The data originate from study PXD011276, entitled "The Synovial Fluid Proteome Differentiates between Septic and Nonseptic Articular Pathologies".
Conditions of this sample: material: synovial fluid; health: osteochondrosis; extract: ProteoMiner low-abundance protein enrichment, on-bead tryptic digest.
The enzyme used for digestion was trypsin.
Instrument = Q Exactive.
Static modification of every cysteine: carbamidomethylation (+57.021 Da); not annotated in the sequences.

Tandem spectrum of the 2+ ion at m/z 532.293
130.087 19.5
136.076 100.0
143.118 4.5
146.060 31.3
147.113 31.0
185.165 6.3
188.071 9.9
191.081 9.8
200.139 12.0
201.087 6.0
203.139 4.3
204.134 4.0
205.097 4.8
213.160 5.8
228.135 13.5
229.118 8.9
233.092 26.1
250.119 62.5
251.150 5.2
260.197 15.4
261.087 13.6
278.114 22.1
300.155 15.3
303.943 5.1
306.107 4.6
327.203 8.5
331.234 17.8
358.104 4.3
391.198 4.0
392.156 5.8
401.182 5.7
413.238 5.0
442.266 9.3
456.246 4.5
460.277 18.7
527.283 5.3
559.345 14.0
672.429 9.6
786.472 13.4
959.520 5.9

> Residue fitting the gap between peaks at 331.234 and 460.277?
Delta = 129.043; match: glutamate (E) (residue mass 129.043).

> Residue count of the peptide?
The peptide is 9 residues long.

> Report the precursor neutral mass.
It comes to 1062.571 Da, via (m/z − 1.00728) × 2.

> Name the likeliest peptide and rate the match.
NYNLVEALK
Confidence: 99%
Also possible: nothing close

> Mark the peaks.
130.087 y1-NH3, 136.076 imm. Y, 147.113 y1, 185.165 internal LV-CO, 200.139 internal NL-CO, 201.087 internal EA, 213.160 internal LV, 228.135 internal NL, 229.118 internal VE, 250.119 a2, 260.197 y2, 261.087 b2-NH3, 278.114 b2, 300.155 internal VEA, 327.203 internal NLV, 331.234 y3, 391.198 internal YNL, 392.156 b3, 413.238 internal LVEA, 442.266 y4-H2O, 456.246 internal NLVE, 460.277 y4, 559.345 y5, 672.429 y6, 786.472 y7

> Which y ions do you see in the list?
y1, y2, y3, y4, y5, y6 and y7.

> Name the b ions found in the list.
b2 and b3.

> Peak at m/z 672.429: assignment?
The peak at m/z 672.429 comes from y6, that is, the last 6 residues (LVEALK), charge 1+.

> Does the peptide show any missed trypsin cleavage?
None.